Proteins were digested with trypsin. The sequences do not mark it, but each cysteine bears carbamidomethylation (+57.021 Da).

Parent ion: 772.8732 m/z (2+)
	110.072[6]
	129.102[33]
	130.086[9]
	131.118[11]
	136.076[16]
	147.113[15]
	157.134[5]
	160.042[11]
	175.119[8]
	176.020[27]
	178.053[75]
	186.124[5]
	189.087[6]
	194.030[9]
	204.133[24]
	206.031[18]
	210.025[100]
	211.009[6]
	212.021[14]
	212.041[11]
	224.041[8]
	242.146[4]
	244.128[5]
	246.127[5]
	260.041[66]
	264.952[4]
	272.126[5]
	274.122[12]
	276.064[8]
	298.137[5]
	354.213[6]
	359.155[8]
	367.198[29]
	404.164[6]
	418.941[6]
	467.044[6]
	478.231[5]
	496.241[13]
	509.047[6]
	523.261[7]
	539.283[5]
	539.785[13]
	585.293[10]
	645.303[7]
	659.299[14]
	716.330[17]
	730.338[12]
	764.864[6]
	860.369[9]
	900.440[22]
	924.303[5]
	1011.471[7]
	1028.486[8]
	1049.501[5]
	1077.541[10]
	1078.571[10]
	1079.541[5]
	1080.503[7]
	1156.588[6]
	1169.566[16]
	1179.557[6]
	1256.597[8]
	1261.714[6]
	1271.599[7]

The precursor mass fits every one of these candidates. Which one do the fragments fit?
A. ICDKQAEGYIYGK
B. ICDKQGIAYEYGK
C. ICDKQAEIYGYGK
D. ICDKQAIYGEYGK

B
In terms of matched b and y ions, the counts are 9 for A, 13 for B, 9 for C and 11 for D.

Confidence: confident
Peak labels: y1-H2O 129.102; y1-NH3 130.086; immonium Y 136.076; y1 147.113; y2-H2O 186.124; y2 204.133; a2 246.127; b2 274.122; y3 367.198; y4-H2O 478.231; y4 496.241; b5 645.303; y5 659.299; y12^2 716.330; y6 730.338; y8 900.440; y9-NH3 1011.471; y9 1028.486; b9 1049.501; y10 1156.588